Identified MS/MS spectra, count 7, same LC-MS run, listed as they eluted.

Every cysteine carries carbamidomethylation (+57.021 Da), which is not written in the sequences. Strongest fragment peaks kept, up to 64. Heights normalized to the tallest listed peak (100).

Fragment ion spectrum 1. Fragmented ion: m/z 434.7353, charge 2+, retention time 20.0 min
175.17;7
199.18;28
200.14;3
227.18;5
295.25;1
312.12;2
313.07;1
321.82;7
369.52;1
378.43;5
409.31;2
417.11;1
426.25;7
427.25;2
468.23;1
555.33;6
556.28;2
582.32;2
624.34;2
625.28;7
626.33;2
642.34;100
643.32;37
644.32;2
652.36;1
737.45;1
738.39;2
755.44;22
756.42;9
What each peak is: y1+ +R 175.17, y2+ +H 312.12, y3+ +N 426.25, y4+ +E 555.33, y5+ +S 642.34, y5++ 321.82, y6+ +I 755.44, y6++ 378.43, b2+ +II 227.18, y3-NH3+ 409.31, y5-H2O+ 624.34, y5-NH3+ 625.28, a2+ 199.18, y3+ 13C 427.25, y4+ 13C 556.28, y5-NH3+ 13C 626.33, y5+ 13C 643.32, y6+ 13C 756.42
Likeliest peptide: IISENHR
Confidence: very high
Alternatives: -
Precursor mass error: -0.3 ppm; Bond coverage: 6 of 6

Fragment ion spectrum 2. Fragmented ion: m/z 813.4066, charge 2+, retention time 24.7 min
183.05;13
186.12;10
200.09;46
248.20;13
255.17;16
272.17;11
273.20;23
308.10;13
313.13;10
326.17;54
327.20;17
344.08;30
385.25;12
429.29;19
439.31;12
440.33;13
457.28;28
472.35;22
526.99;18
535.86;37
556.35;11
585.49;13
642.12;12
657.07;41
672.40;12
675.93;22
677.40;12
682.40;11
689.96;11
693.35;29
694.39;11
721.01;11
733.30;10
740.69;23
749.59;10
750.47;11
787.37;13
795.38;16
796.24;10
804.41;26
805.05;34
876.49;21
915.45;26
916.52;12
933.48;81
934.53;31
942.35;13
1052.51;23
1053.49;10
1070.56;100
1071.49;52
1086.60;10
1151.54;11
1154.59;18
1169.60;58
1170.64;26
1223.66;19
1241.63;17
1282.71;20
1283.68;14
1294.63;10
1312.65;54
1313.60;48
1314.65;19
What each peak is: y2+ +TK 248.20, y3+ +H 385.25, y4+ +S 472.35, y6+ +AE 672.40, y8+ +GF 876.49, y9+ +G 933.48, y10+ +H 1070.56, y10++ 535.86, y11+ +V 1169.60, y11++ 585.49, y12+ +I 1282.71, y12++ 642.12, y13++ +A 677.40, y14++ +S 721.01, b2+ +AN 186.12, b3+ +S 273.20, b4+ +A 344.08, b5+ +I 457.28, b6+ +V 556.35, b7+ +H 693.35, b8+ +G 750.47, b12+ 1154.59, b13+ +S 1241.63, y9-H2O+ 915.45, y10-H2O+ 1052.51, b3-H2O+ 255.17, b4-H2O+ 326.17, b5-H2O+ 439.31, b5-NH3+ 440.33, b13-H2O+ 1223.66, a5+ 429.29, precursor-H2O++ 804.41, b7+ 13C 694.39, y9-H2O+ 13C 916.52, y9+ 13C 934.53, y10+ 13C 1071.49, y11+ 13C 1170.64, y12+ 13C 1283.68
Likeliest peptide: ANSAIVHGGFAESHTK
Confidence: very high
Alternatives: -
Precursor mass error: +1.8 ppm; Bond coverage: 11 of 15

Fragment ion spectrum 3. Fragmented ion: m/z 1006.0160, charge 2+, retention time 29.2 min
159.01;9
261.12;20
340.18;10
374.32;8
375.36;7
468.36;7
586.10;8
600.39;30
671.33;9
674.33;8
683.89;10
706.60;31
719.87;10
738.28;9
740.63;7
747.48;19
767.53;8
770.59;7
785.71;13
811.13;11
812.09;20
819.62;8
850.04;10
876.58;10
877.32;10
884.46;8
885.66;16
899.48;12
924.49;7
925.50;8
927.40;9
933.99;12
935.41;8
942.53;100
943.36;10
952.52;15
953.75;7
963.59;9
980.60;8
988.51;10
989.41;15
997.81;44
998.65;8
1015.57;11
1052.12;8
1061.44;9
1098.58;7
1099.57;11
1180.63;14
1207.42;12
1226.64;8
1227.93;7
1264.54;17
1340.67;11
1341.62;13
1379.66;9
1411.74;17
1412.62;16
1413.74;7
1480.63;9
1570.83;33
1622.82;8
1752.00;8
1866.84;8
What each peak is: y2+ +NK 261.12, y3+ +I 374.32, y5+ +PE 600.39, y6+ +A 671.33, y7+ +N 785.71, y11+ 1264.54, y12+ +D 1379.66, y15++ +ENF 885.66, b6+ 747.48, b7+ +H 884.46, b9+ +LT 1098.58, b10+ +Q 1226.64, b11+ +N 1340.67, b12+ +A 1411.74, b12++ 706.60, b14++ +PE 819.62, y7-H2O+ 767.53, y14-H2O+ 1622.82, y14-H2O++ 812.09, y15-H2O+ 1752.00, b4-NH3+ 468.36, b8-NH3+ 980.60, b12+ 13C 1412.62
Likeliest peptide: KIENFDHLTQNAPEINK
Confidence: very high
Alternatives: -
Precursor mass error: +0.2 ppm; Bond coverage: 10 of 16

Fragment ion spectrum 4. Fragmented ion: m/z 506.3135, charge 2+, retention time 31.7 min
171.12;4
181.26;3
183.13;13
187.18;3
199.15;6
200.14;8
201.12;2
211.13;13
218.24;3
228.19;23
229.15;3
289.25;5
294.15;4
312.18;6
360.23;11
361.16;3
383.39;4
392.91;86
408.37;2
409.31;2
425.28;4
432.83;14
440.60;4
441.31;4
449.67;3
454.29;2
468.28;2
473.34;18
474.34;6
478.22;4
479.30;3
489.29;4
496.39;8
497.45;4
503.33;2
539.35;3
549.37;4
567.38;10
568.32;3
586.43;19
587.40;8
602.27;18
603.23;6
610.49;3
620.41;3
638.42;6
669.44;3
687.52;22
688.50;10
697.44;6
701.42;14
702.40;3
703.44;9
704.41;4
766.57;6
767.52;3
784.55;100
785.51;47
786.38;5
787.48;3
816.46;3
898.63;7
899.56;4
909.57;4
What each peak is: y2+ +AK 218.24, y3+ +A 289.25, y4+ +A 360.23, y5+ +L 473.34, y6+ +I 586.43, y7+ +T 687.52, y8+ +P 784.55, y8++ 392.91, y9+ +N 898.63, b2+ +IN 228.19, b5+ +PTI 539.35, y7-H2O+ 669.44, b2-NH3+ 211.13, b4-H2O+ 408.37, y4+ 13C 361.16, y5+ 13C 474.34, y6+ 13C 587.40, y7+ 13C 688.50, y8+ 13C 785.51, y9+ 13C 899.56
Likeliest peptide: INPTILAAAK
Confidence: very high
Alternatives: -
Precursor mass error: +0.0 ppm; Bond coverage: 8 of 9

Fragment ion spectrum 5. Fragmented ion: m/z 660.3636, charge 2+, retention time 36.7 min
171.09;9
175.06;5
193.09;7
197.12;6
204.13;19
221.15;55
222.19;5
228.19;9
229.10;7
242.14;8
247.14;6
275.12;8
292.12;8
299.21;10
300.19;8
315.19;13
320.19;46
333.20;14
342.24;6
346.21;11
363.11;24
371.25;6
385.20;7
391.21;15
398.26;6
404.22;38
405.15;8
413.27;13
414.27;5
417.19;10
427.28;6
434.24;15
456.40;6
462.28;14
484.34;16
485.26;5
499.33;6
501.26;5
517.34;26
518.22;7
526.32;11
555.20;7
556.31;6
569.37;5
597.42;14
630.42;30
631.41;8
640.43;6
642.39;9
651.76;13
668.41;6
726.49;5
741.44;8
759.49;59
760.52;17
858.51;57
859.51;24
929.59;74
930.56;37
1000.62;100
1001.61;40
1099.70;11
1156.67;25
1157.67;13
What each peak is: y2+ +GK 204.13, y3+ +E 333.20, y4+ +A 404.22, y5+ +I 517.34, y6+ +L 630.42, y7+ +E 759.49, y8+ +V 858.51, y9+ +A 929.59, y10+ +A 1000.62, y11+ +V 1099.70, y12+ +G 1156.67, b2+ +YG 221.15, b3+ +V 320.19, b4+ +A 391.21, b5+ +A 462.28, y3-H2O+ 315.19, y5-H2O+ 499.33, y7-H2O+ 741.44, y7-H2O++ 371.25, y9-H2O++ 456.40, a2+ 193.09, a3+ 292.12, a5+ 434.24, y4+ 13C 405.15, y5+ 13C 518.22, y6+ 13C 631.41, y7+ 13C 760.52, y8+ 13C 859.51, y9+ 13C 930.56, y10+ 13C 1001.61, y12+ 13C 1157.67
Likeliest peptide: YGVAAVELIAEGK
Confidence: very high
Alternatives: -
Precursor mass error: -0.5 ppm; Bond coverage: 11 of 12

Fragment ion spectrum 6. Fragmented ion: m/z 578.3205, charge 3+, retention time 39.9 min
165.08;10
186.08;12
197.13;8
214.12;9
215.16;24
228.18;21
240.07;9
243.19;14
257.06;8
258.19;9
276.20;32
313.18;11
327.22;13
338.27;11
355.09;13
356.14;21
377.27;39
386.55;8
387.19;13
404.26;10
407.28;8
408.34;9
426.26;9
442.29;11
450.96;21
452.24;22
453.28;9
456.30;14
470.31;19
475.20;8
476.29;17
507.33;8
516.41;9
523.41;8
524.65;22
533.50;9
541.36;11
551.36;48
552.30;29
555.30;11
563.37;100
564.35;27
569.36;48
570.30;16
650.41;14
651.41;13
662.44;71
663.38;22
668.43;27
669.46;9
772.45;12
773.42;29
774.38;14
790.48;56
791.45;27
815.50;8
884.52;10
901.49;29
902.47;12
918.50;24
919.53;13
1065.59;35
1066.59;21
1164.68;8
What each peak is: y2+ +EK 276.20, y3+ +T 377.27, y4+ +V 476.29, y5+ +S 563.37, y6+ +V 662.44, y7+ +Q 790.48, y8+ +Q 918.50, y9+ +F 1065.59, y9++ 533.50, y10+ +V 1164.68, b2+ +EL 243.19, b4+ +LN 470.31, b5+ +V 569.36, b6+ +V 668.43, b7+ +F 815.50, b7++ 408.34, y2-H2O+ 258.19, y7-H2O+ 772.45, y7-NH3+ 773.42, y8-NH3+ 901.49, y8-H2O++ 450.96, b3-H2O+ 338.27, b4-H2O+ 452.24, b5-H2O+ 551.36, b6-H2O+ 650.41, a2+ 215.16, a4+ 442.29, a5+ 541.36, y5+ 13C 564.35, b5+ 13C 570.30, y6+ 13C 663.38, b6+ 13C 669.46, y7-NH3+ 13C 774.38, y7+ 13C 791.45, y8-NH3+ 13C 902.47, y8+ 13C 919.53, y9+ 13C 1066.59
Likeliest peptide: ELLNVVFQQVSVTEK
Confidence: very high
Alternatives: -
Precursor mass error: -0.6 ppm; Bond coverage: 11 of 14

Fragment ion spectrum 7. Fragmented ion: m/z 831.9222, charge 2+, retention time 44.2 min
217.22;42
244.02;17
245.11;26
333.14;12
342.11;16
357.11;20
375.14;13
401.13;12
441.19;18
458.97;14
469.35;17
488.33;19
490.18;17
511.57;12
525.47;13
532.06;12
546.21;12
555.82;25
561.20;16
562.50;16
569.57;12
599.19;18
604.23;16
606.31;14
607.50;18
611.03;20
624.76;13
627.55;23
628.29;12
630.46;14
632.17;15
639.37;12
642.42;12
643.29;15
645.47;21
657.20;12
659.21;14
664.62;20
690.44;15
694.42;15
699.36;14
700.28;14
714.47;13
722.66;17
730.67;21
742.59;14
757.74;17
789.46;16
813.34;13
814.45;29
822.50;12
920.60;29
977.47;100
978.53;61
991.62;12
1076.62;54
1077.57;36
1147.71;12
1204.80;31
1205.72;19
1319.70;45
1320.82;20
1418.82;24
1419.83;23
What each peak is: y5+ 561.20, y6+ +E 690.44, y7+ +V 789.46, y8+ +M 920.60, y9+ +G 977.47, y10+ +V 1076.62, y11+ +A 1147.71, y12+ +G 1204.80, y13+ +D 1319.70, y14+ +V 1418.82, b2+ +MI 245.11, b4-H2O+ 441.19, a2+ 217.22, a5+ 488.33, y9+ 13C 978.53, y10+ 13C 1077.57, y12+ 13C 1205.72, y13+ 13C 1320.82, y14+ 13C 1419.83
Likeliest peptide: MIVDGAVGMVEMALAR
Confidence: very high
Alternatives: -
Precursor mass error: -0.3 ppm; Bond coverage: 10 of 15

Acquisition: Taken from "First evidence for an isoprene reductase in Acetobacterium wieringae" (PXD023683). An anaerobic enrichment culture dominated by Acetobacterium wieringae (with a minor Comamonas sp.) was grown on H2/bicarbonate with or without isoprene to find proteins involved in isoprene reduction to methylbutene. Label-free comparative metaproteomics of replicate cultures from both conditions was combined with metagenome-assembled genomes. Sample details: organism: enrichment culture (Acetobacterium wieringae and Comamonas sp.); material: cells; medium: H2/bicarbonate minimal medium; treatment: isoprene; time: 10 days. Proteins were digested with trypsin. MS2 spectra: HCD, acquired on Orbitrap Fusion Lumos. Fragments were measured at unit resolution, so match them within 0.5 m/z.